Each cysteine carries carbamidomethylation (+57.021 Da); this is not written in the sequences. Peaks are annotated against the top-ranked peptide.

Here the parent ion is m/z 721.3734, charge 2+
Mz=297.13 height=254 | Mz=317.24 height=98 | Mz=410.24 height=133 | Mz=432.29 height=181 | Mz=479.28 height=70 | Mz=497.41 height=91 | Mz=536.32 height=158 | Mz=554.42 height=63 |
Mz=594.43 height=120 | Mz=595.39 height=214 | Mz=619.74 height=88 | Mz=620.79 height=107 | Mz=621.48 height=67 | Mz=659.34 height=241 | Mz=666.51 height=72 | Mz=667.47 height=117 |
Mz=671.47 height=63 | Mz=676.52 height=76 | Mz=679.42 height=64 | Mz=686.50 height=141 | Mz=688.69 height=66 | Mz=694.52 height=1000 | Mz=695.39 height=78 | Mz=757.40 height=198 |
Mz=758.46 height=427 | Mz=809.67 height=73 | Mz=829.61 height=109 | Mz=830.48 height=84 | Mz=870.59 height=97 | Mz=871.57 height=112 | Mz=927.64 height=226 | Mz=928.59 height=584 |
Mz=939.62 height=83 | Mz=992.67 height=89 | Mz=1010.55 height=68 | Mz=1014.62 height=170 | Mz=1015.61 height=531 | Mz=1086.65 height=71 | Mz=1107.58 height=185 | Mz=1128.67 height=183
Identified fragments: {"b3-NH3": 297.13, "y3": 317.24, "b4-NH3": 410.24, "y4": 432.29, "b5-NH3": 497.41, "b6-NH3": 554.42, "y5": 595.39, "b7-H2O": 666.51, "b7-NH3": 667.47, "y6": 758.46, "y7": 871.57, "y8": 928.59, "b9": 1010.55, "y9": 1015.61, "b10-H2O": 1107.58, "y10": 1128.67}
First choice: QGQLSGLYYDGLK
Probability correct: 0.99
Mods: none; Calculated mass: 1440.7249 Da; Precursor mass error: +5.1 ppm; Intensity explained: 48%; Cleavages seen: 8 of 12; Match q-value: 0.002; Peptide ends: one end was not made by the enzyme; Order not shown by the fragments: Q1-Q3, G11-K13

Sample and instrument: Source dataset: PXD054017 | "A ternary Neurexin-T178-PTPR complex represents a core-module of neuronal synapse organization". Organisms in this study: Mus musculus and Rattus norvegicus. Multi-epitope affinity purifications with many antibodies against synaptic proteins, using solubilized mouse brain membranes, were analysed by label-free MS to map trans-synaptic protein networks; IgG and target-knockout APs serve as negative controls. Knockdown of the tetraspanin T178B in cultured neurons tested its role in the Neurexin-T178-PTPR core module. Recorded for this sample: material: brain membrane fraction; treatment: affinity purification with anti-NRX1-3; method: Orbitrap Elite, CID top10. Protease for the digest: trypsin. Fragmentation was carried out by CID. MS2 resolution: low (0.5 m/z tolerance).